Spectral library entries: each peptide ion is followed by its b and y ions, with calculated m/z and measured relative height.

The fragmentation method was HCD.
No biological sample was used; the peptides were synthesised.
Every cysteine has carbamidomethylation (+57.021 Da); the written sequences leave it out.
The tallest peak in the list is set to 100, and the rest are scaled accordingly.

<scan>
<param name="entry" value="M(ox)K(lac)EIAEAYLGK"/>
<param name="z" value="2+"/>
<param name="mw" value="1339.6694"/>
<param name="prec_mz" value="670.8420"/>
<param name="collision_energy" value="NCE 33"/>
<mz>147.113 204.134 317.218 348.159 431.205 477.201 480.282 551.319 590.285 597.324 661.323 680.361 751.398 790.365 861.402 864.483 993.525 1024.466 1193.641</mz>
<intensity>22 100 67 92 2 77 46 40 18 7 7 33 96 12 21 92 94 5 13</intensity>
<label>"y1" "y2" "y3" "b2" "b7^2+" "b3" "y4" "y5" "b4" "y10^2+" "b5" "y6" "y7" "b6" "b7" "y8" "y9" "b8" "y10"</label>
</scan>

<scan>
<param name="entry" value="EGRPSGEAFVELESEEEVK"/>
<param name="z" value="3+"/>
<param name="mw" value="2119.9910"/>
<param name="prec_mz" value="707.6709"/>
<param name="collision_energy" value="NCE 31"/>
<mz>147.113 188.116 246.181 264.132 343.172 357.164 375.224 392.683 425.195 466.217 481.737 504.266 515.751 527.257 546.259 580.273 584.279 633.309 701.336 713.321 720.341 769.367 784.358 809.373 841.394 849.384 931.427 938.416 962.468 967.971 1030.495 1091.510 1159.538 1190.579 1337.647</mz>
<intensity>69 1 36 2 12 9 14 25 3 45 7 31 5 6 2 23 13 18 11 28 79 1 100 4 1 44 88 6 67 1 20 44 26 12 4</intensity>
<label>"y1" "y3^2+" "y2" "b5^2+" "b3" "b7^2+" "y3" "b8^2+" "y7^2+" "b9^2+" "y8^2+" "y4" "b10^2+" "b5" "y9^2+" "b11^2+" "b6" "y5" "b13^2+" "b7" "y6" "y13^2+" "b8" "b15^2+" "y15^2+" "y7" "b9" "b17^2+" "y8" "y17^2+" "b10" "y9" "b11" "y10" "y11"</label>
</scan>

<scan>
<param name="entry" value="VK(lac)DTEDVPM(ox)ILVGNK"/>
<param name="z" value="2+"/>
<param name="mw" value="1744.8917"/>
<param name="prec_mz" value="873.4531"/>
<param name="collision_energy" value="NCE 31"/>
<mz>147.113 261.156 300.192 318.177 415.219 417.246 444.255 516.266 530.330 552.250 643.414 645.309 714.868 743.379 760.336 790.449 823.919 859.404 887.502 956.457 986.570 1101.597 1103.493 1216.577 1230.640 1331.688 1446.714</mz>
<intensity>19 12 89 54 55 52 10 14 40 1 15 6 1 2 27 3 2 12 100 1 12 25 1 1 6 14 31</intensity>
<label>"y1" "y2" "b2" "y3" "b3" "y4" "y8^2+" "b4" "y5" "b9^2+" "y6" "b5" "b12^2+" "b13^2+" "b6" "y7" "y14^2+" "b7" "y8" "b8" "y9" "y10" "b9" "b10" "y11" "y12" "y13"</label>
</scan>

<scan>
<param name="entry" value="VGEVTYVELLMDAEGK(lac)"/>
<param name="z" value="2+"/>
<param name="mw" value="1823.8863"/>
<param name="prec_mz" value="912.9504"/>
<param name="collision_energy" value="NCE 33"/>
<mz>157.097 286.140 385.208 486.256 649.319 748.388 877.430 1077.513 1176.582 1339.645 1440.693 1539.761</mz>
<intensity>35 100 13 5 9 7 11 47 46 33 31 6</intensity>
<label>"b2" "b3" "b4" "b5" "b6" "b7" "b8" "y9" "y10" "y11" "y12" "y13"</label>
</scan>

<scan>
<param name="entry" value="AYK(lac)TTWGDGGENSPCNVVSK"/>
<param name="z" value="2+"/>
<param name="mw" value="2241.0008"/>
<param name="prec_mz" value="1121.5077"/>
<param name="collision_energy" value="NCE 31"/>
<mz>147.113 234.145 235.108 333.213 432.282 435.224 536.271 546.325 637.319 803.408 823.398 880.420 995.447 1052.468 1109.490 1190.547 1238.532 1247.568 1352.575 1419.617 1439.607</mz>
<intensity>18 63 5 53 11 100 18 12 2 1 7 1 4 1 1 10 1 15 1 12 6</intensity>
<label>"y1" "y2" "b2" "y3" "y4" "b3" "b4" "y5" "b5" "y7" "b6" "b7" "b8" "b9" "b10" "y11" "b11" "y12" "b12" "y14" "b13"</label>
</scan>

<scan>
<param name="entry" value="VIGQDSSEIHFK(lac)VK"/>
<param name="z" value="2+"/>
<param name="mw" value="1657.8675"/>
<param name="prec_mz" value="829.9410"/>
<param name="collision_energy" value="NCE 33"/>
<mz>147.113 213.160 246.181 270.181 446.297 573.811 593.366 631.325 695.354 723.865 730.425 780.407 843.509 972.551 1059.583 1146.615 1261.642 1413.701 1446.722</mz>
<intensity>45 64 19 35 33 16 45 10 5 53 75 16 27 23 31 48 66 9 100</intensity>
<label>"y1" "b2" "y2" "b3" "y3" "y9^2+" "y4" "y10^2+" "y11^2+" "y12^2+" "y5" "y13^2+" "y6" "y7" "y8" "y9" "y10" "b12" "y12"</label>
</scan>

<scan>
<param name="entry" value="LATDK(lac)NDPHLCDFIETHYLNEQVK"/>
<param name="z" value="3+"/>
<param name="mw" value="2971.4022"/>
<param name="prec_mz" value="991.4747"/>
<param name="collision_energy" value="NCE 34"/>
<mz>147.113 185.128 515.769 730.409 830.389 893.473 1030.532 1131.579 1260.622 1520.774</mz>
<intensity>93 81 44 78 35 100 63 38 45 35</intensity>
<label>"y1" "b2" "y8^2+" "y6" "b7" "y7" "y8" "y9" "y10" "y12"</label>
</scan>

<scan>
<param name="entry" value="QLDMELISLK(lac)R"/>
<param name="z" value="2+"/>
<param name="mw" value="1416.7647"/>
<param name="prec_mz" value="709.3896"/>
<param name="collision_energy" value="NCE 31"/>
<mz>175.119 242.150 344.721 357.177 375.235 488.319 531.305 575.351 617.260 622.334 688.435 730.344 801.519 843.428 930.562 1061.602 1176.629 1289.713</mz>
<intensity>51 23 1 27 12 20 1 100 8 1 77 5 71 22 52 24 79 6</intensity>
<label>"y1" "b2" "y5^2+" "b3" "y2" "y3" "y8^2+" "y4" "b5" "b10^2+" "y5" "b6" "y6" "b7" "y7" "y8" "y9" "y10"</label>
</scan>